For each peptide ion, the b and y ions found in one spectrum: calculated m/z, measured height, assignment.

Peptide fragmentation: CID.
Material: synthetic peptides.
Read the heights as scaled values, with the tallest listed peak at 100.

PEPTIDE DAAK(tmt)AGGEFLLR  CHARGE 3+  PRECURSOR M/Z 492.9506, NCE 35
- 343.705  100 "b5^2"
- 791.441  86 "y7"
- 308.187  64 "b4^2"
- 610.372  62 "y9^2"
- 465.248  56 "b8^2"
- 372.216  51 "b6^2"
- 734.420  38 "y6"
- 862.478  38 "y8"
- 548.355  35 "y4"
- 645.890  22 "y10^2"
- 401.287  21 "y3"
- 187.071  20 "b2"
- 615.366  19 "b4"
- 258.108  16 "b3"
- 400.727  15 "b7^2"
- 538.782  15 "b9^2"
- 431.743  14 "y8^2"
- 175.119  13 "y1"
- 595.324  11 "b10^2"
- 651.866  11 "b11^2"
- 677.398  11 "y5"
- 288.203  10 "y2"
- 686.403  6 "b5"
- 396.224  4 "y7^2"
- 201.147  2 "y3^2"
- 367.713  2 "y6^2"
- 339.203  1 "y5^2"
- 743.425  1 "b6"

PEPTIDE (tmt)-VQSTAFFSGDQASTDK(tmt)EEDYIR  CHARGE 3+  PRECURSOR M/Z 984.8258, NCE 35
- 591.322  100 "y7^2"
- 1251.605  97 "b19^2"
- 842.423  74 "y12^2"
- 1269.631  59 "b10"
- 451.266  49 "y3"
- 863.482  30 "b6"
- 1389.679  27 "b21^2"
- 1771.834  24 "b15"
- 1312.619  22 "y21^2"
- 1194.092  20 "b18^2"
- 716.414  18 "b5"
- 1248.590  16 "y20^2"
- 1181.636  14 "y7"
- 1397.690  14 "b11"
- 645.377  13 "b4"
- 1010.551  13 "b7"
- 778.394  12 "y11^2"
- 1154.604  12 "b9"
- 566.293  10 "y4"
- 1045.497  10 "y16^2"
- 1129.571  10 "b17^2"
- 1205.074  10 "y19^2"
- 1097.583  9 "b8"
- 457.297  8 "b2"
- 695.336  8 "y5"
- 824.378  8 "y6"
- 928.447  8 "y14^2"
- 1119.032  8 "y17^2"
- 1333.137  8 "b20^2"
- 329.239  7 "b1"
- 544.329  7 "b3"
- 699.359  7 "y9^2"
- 971.963  6 "y15^2"
- 1468.727  6 "b12"
- 1484.743  6 "y10"
- 899.936  5 "y13^2"
- 648.835  4 "y8^2"
- 1296.663  4 "y8"
- 742.875  3 "y10^2"
- 1555.759  3 "b13"
- 1656.807  3 "b14"
- 1683.839  3 "y12"

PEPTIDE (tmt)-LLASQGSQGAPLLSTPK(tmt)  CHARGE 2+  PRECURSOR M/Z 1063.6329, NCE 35
- 984.629  100 "y7"
- 1142.637  97 "b10"
- 473.328  79 "y2"
- 1014.578  31 "b8"
- 661.408  28 "y4"
- 1465.858  28 "b13"
- 1112.688  26 "y9"
- 1384.800  21 "y12"
- 1071.600  20 "b9"
- 742.466  19 "b5"
- 1352.774  19 "b12"
- 376.276  18 "y1"
- 456.338  18 "b2"
- 527.375  18 "b3"
- 774.492  17 "y5"
- 1653.937  17 "b15"
- 574.376  15 "y3"
- 886.520  15 "b7"
- 1552.890  15 "b14"
- 1599.890  14 "y14"
- 614.407  13 "b4"
- 799.488  12 "b6"
- 343.254  10 "b1"
- 887.576  9 "y6"
- 1670.927  9 "y15"
- 1240.746  7 "y10"
- 800.449  6 "y14^2"
- 1327.778  6 "y11"
- 1512.858  6 "y13"
- 1784.011  5 "y16"
- 528.337  4 "y8^2"
- 1055.666  3 "y8"
- 892.509  2 "y16^2"
- 1239.689  2 "b11"
- 664.393  1 "y11^2"
- 835.967  1 "y15^2"
- 1750.990  1 "b16"

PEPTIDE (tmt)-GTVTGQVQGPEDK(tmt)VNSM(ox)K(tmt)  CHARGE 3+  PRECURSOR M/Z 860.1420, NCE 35
- 590.860  100 "y6^2"
- 1398.706  67 "b12"
- 789.932  50 "y10^2"
- 773.435  33 "b6"
- 928.020  33 "b14^2"
- 985.041  33 "b15^2"
- 1000.562  33 "b8"
- 1046.559  33 "y15^2"
- 1180.712  33 "y6"
- 761.421  17 "y9^2"
- 872.504  17 "b7"
- 878.486  17 "b13^2"
- 1057.584  17 "b9"

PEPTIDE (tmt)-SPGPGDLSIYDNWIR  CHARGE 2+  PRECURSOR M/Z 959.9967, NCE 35
- 588.325  100 "y4"
- 1179.616  95 "y9"
- 801.899  93 "y14^2"
- 740.378  85 "b6"
- 1331.668  73 "b11"
- 1602.791  68 "y14"
- 317.202  25 "b1"
- 1066.532  17 "y8"
- 866.416  16 "y6"
- 1053.578  12 "b9"
- 1448.717  11 "y12"
- 853.462  10 "b7"
- 1744.874  10 "b14"
- 1505.738  9 "y13"
- 979.500  8 "y7"
- 1294.643  8 "y10"
- 471.276  7 "b3"
- 703.352  7 "y5"
- 940.494  7 "b8"
- 1216.641  7 "b10"
- 1445.711  7 "b12"
- 724.862  6 "y12^2"
- 474.282  5 "y3"
- 414.255  4 "b2"
- 1631.790  4 "b13"
- 590.311  3 "y9^2"
- 625.351  3 "b5"
- 753.373  3 "y13^2"
- 1351.664  2 "y11"
- 288.203  1 "y2"
- 490.253  1 "y7^2"

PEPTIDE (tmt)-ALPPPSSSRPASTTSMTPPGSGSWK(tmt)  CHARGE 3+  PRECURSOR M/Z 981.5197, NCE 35
- 1265.134  100 "y23^2"
- 1044.568  24 "y8"
- 414.291  20 "b2"
- 1216.608  15 "y22^2"
- 949.996  14 "b17^2"
- 522.787  10 "y8^2"
- 1321.676  10 "y24^2"
- 947.515  9 "y7"
- 862.430  8 "y15^2"
- 301.207  7 "b1"
- 899.472  7 "b16^2"
- 1168.081  7 "y21^2"
- 850.462  6 "y6"
- 562.355  5 "y2"
- 376.276  4 "y1"
- 706.409  4 "y4"
- 1145.615  4 "y9"
- 793.441  3 "y5"
- 1047.049  3 "b19^2"
- 511.344  2 "b3"
- 649.387  2 "y3"
- 833.952  2 "b15^2"
- 1119.555  2 "y20^2"
- 474.261  1 "y7^2"
- 689.388  1 "b12^2"
- 739.912  1 "b13^2"
- 790.436  1 "b14^2"
- 1076.039  1 "y19^2"
- 1147.586  1 "b22^2"
- 1191.102  1 "b23^2"
- 1363.688  1 "y11"
- 1820.905  1 "y16"
- 1898.984  1 "b17"

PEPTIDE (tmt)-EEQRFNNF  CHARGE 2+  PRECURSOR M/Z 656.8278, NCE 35
- 488.255  100 "b2"
- 574.288  96 "b7^2"
- 825.400  82 "y6"
- 359.213  36 "b1"
- 517.267  32 "b6^2"
- 954.443  31 "y7"
- 616.314  27 "b3"
- 460.245  26 "b5^2"
- 386.711  21 "b4^2"
- 697.342  8 "y5"
- 772.415  8 "b4"
- 919.484  5 "b5"
- 280.129  4 "y2"
- 1033.526  4 "b6"
- 394.172  3 "y3"
- 541.241  3 "y4"
- 413.204  1 "y6^2"
- 1147.569  1 "b7"